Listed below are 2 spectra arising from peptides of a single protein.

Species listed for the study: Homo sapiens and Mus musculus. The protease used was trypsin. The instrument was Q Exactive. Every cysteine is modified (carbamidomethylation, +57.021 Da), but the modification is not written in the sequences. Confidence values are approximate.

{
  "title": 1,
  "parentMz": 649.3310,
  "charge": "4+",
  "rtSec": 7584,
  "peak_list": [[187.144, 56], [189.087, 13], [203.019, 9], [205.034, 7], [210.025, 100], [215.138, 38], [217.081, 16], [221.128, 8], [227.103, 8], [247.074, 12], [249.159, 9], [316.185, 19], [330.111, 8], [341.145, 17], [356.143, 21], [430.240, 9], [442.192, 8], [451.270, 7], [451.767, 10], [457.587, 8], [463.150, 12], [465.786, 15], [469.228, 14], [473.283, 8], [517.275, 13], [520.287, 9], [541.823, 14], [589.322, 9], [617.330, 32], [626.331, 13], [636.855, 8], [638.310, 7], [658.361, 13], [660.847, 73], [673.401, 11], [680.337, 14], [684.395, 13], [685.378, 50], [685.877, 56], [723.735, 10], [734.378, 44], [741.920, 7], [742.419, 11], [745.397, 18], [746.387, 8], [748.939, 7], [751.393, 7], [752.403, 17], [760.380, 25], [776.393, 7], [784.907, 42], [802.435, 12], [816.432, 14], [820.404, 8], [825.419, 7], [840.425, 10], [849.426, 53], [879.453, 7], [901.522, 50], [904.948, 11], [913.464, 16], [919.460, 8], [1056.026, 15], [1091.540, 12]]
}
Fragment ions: 465.786 y7²⁺; 617.330 y10²⁺ +GMD; 660.847 y11²⁺ +S; 734.378 y12²⁺ +F; 784.907 y13²⁺ +T; 849.426 y14²⁺ +E; 913.464 y15²⁺ +Q; 1056.026 y18²⁺ +GDL; 1091.540 y19²⁺ +A; 760.380 y20³⁺ +P; 215.138 b2 +TL; 316.185 b3 +T; 776.393 y13-NH3²⁺; 840.425 y14-H2O²⁺; 904.948 y15-NH3²⁺; 638.310 b7-H2O; 751.393 b8-H2O; 879.453 b9-H2O; 187.144 a2; 247.074 int(MD); 341.145 int(PAGD)
First choice: TLTPAGDLQETFSGMDQVRLMKR
Match confidence: secure
Lower-ranked matches: n/a

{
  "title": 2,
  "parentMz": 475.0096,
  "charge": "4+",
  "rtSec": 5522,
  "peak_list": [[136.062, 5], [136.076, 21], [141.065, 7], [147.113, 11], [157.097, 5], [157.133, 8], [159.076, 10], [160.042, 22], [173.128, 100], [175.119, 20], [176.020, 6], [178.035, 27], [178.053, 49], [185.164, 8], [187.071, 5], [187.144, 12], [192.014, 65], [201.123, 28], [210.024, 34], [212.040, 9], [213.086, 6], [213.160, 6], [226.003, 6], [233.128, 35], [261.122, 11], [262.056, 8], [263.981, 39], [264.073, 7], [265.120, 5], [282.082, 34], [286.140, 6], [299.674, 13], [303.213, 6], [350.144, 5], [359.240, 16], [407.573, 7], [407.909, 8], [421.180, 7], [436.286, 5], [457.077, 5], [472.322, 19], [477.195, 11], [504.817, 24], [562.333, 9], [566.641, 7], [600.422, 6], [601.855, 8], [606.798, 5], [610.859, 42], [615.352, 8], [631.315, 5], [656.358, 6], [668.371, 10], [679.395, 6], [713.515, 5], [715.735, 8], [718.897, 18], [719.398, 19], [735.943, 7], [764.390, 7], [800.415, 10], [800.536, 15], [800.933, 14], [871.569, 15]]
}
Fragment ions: 175.119 y1 +R; 359.240 y3 +LA; 472.322 y4 +I; 600.422 y5 +K; 800.536 y7 +SL; 871.569 y8 +A; 436.286 y8²⁺; 504.817 y9²⁺ +H; 562.333 y10²⁺ +D; 610.859 y11²⁺ +P; 407.573 y11³⁺; 668.371 y12²⁺ +D; 718.897 y13²⁺ +T; 800.415 y14²⁺ +Y; 201.123 b2 +TV; 601.855 y11-H2O²⁺; 173.128 a2; 350.144 int(PDH); 421.180 int(PDHA); 477.195 int(PYTD); 136.076 Imm-Y; 407.909 y11³⁺ M+1; 719.398 y13²⁺ M+1
First choice: TVPYTDPDHASLKILAR
Match confidence: secure
Lower-ranked matches: n/a

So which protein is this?
Presequence protease, mitochondrial (PITRM1, Q5JRX3, Homo sapiens).

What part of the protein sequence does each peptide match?
TLTPAGDLQETFSGMDQVRLMKR (729-751), TVPYTDPDHASLKILAR (872-888).

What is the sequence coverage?
Sequence coverage is 4% (40 of 1037 residues).